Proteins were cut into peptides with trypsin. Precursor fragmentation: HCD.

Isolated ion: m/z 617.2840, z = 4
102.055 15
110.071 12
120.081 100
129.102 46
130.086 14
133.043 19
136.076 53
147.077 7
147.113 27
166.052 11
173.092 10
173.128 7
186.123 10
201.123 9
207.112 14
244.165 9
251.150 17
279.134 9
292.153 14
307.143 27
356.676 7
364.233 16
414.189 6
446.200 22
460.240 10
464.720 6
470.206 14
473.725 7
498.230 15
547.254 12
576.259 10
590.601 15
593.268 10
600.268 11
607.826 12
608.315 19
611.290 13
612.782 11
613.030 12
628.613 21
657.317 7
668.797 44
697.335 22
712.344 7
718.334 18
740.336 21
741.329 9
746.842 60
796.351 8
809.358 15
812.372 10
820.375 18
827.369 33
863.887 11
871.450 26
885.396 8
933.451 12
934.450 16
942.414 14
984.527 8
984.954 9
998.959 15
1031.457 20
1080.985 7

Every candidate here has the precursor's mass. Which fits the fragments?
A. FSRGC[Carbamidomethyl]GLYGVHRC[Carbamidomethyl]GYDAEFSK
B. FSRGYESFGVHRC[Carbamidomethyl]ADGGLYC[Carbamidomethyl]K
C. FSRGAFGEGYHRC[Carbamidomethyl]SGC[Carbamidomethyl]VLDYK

Answer: B (FSRGYESFGVHRC[Carbamidomethyl]ADGGLYC[Carbamidomethyl]K).

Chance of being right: 99%
Annotated peaks: imm. E 102.055; imm. H 110.071; imm. F 120.081; y1-H2O 129.102; y1-NH3 130.086; imm. C(cam) 133.043; imm. Y 136.076; y1 147.113; a2 207.112; y4^2 292.153; y2 307.143; b7^2 414.189; y11^3 446.200; y3 470.206; y13^3 498.230; y14^3 547.254; y15^3 576.259; b15^3 590.601; y10^2 600.268; b5 611.290; precursor-H2O^4 612.782; precursor-NH3^4 613.030; b17^3 628.613; y11^2 668.797; y6 697.335; b12^2 712.344; y12^2 718.334; b6 740.336; y13^2 746.842; b7-H2O 809.358; y14^2 820.375; b7 827.369; y15^2 863.887; b15^2 885.396; b17^2 942.414; b18^2 998.959; b9 1031.457